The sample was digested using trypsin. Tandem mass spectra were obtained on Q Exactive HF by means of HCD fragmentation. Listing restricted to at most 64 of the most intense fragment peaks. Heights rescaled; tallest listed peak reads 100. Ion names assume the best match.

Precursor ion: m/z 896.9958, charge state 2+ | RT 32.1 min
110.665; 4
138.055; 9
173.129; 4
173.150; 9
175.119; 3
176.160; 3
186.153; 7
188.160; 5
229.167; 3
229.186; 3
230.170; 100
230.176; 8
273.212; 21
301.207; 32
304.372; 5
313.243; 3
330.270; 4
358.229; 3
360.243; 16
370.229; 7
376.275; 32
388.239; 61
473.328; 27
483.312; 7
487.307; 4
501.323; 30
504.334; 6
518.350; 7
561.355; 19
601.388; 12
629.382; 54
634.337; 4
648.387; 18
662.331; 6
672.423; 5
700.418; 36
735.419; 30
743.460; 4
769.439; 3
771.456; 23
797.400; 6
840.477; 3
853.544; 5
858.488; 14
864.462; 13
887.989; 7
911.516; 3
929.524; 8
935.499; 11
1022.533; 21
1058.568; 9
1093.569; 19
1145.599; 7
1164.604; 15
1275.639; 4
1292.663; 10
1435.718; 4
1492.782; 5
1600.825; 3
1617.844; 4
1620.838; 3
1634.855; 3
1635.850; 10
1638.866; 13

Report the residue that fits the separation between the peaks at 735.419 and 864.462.
Subtraction gives 129.043, which matches the residue mass of glutamate (E) (129.043).

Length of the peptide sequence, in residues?
14 amino acid residues.

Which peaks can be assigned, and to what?
  376.275 y1 +K[TMT6plex]
  504.334 y2 +Q
  561.355 y3 +G
  648.387 y4 +S
  735.419 y5 +S
  864.462 y6 +E
  935.499 y7 +A
  1022.533 y8 +S
  1093.569 y9 +A
  1164.604 y10 +A
  1292.663 y11 +Q
  1492.782 y13 +SI
  301.207 b1 +[TMT6plex]-A
  388.239 b2 +S
  501.323 b3 +I
  629.382 b4 +Q
  700.418 b5 +A
  771.456 b6 +A
  858.488 b7 +S
  929.524 b8 +A
  1058.568 b9 +E
  1145.599 b10 +S
  487.307 y2-17
  1275.639 y11-17
  370.229 b2-18
  483.312 b3-18
  840.477 b7-18
  911.516 b8-18
  273.212 a1
  360.243 a2
  473.328 a3
  601.388 a4
  672.423 a5
  743.460 a6
  887.989 parent-18^2+
  230.170 cleaved tag

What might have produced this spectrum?
[TMT6plex]-ASIQAASAESSGQK[TMT6plex] [99%]